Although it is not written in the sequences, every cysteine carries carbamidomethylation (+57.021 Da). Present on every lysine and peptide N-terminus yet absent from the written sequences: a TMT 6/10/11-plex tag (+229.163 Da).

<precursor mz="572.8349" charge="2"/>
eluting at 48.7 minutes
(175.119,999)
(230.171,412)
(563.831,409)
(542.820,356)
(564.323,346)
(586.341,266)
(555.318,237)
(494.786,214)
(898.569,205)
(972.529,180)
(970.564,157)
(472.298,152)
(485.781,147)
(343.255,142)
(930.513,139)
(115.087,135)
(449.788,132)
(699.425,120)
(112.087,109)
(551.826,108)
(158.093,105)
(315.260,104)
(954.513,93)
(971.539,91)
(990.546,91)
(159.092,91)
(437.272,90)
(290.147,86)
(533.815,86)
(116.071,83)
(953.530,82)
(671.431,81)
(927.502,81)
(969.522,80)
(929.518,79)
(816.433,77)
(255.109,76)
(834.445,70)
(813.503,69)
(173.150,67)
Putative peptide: LENLRDR (prob. 0.99)
Formula: C45[13C]4H86N15[15N]O15
Precursor error: -0.9 ppm
Matched intensity: 54%
Source protein: Viking, isoform A (vkg, Q9VMV5)
Protein's organism: Drosophila melanogaster
Order not shown by the fragments: none
Peak labels: imm. R-NH3 112.087; y(1)-NH3 158.093; y(1) 175.119; cleaved tag 230.171; y(2) 290.147; a(1) 315.260; b(1) 343.255; b(2) 472.298; b(6)++ 485.781; prec-H2O++ 563.831; prec-NH3++ 564.323; b(3) 586.341; a(4) 671.431; b(4) 699.425; b(6)-NH3 953.530

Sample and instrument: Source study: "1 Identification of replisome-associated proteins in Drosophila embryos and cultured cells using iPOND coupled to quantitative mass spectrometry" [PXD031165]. Sample organism: Drosophila melanogaster. For digestion, trypsin was used. The fragmentation method was HCD.